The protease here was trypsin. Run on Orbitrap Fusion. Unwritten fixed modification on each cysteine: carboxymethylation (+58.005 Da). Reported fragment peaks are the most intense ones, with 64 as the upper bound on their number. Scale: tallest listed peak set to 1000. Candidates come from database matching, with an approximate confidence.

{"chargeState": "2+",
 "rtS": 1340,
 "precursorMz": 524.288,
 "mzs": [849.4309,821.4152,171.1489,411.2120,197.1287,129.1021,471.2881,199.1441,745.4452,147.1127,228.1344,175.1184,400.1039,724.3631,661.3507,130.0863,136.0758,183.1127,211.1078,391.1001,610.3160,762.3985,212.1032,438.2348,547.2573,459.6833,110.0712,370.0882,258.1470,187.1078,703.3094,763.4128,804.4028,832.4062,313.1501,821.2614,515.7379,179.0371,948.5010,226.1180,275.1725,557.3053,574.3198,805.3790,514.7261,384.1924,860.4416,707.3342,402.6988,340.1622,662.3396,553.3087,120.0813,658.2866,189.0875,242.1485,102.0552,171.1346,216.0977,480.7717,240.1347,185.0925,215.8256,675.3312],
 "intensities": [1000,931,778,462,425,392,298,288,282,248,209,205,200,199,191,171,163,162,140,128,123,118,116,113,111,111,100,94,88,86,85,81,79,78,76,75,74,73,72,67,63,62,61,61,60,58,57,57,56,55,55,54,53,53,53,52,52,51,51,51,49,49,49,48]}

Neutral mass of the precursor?
1046.561 Da, where the mass equals 2 times (m/z − 1.00728).

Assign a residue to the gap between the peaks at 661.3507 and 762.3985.
Here the gap is 101.0478, a match for threonine (T) with its residue mass of 101.0477.

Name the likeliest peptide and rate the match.
VVSTSGEQLK
Confidence: high, 98%
Other possibilities: none

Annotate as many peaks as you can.
ion	m/z
y(8)	849.4309
a(2)	171.1489
y(1)-H2O	129.1021
b(2)	199.1441
y(1)	147.1127
y(6)	661.3507
y(1)-NH3	130.0863
y(7)	762.3985
y(8)-NH3	832.4062
y(9)	948.5010
y(5)	574.3198
imm E	102.0552